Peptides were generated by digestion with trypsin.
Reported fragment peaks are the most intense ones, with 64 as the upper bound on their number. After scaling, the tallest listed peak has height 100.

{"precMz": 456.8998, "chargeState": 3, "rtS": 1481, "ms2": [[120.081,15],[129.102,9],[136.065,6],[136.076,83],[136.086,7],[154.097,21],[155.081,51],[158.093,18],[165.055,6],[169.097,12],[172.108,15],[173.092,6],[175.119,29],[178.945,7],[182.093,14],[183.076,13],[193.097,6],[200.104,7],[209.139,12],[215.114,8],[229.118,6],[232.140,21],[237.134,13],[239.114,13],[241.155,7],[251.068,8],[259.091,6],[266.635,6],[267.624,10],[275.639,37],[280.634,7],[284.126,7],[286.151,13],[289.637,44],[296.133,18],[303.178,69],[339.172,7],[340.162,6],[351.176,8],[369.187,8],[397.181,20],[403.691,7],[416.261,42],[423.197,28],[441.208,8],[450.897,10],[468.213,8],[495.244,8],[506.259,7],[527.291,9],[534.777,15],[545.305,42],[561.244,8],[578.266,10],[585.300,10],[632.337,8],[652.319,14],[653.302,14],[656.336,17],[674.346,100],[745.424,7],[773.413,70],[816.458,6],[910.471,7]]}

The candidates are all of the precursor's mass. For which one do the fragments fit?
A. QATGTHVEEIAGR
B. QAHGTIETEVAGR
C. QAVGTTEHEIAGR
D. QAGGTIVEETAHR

A, QATGTHVEEIAGR.

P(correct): 99%
Fragment annotation: 155.081 int. AT-H2O, 158.093 y1-NH3+, 172.108 a2+, 173.092 int. AT, 175.119 y1+, 182.093 b2-H2O+, 183.076 b2-NH3+, 200.104 b2+, 209.139 int. HV-CO, 215.114 y2-NH3+, 229.118 int. VE, 232.140 y2+, 237.134 int. HV, 239.114 int. TH, 259.091 int. EE, 284.126 b3-NH3+, 286.151 y3-NH3+, 289.637 b6-H2O++, 296.133 int. GTH, 303.178 y3+, 339.172 b7-H2O++, 340.162 b4-H2O+, 397.181 int. TGTH, 403.691 b8-H2O++, 416.261 y4+, 441.208 b5-H2O+, 450.897 p-H2O+++, 468.213 b9-H2O++, 506.259 y9++, 527.291 y5-H2O+, 534.777 y10++, 545.305 y5+, 578.266 b6-H2O+, 585.300 y11++, 656.336 y6-H2O+, 674.346 y6+, 773.413 y7+, 910.471 y8+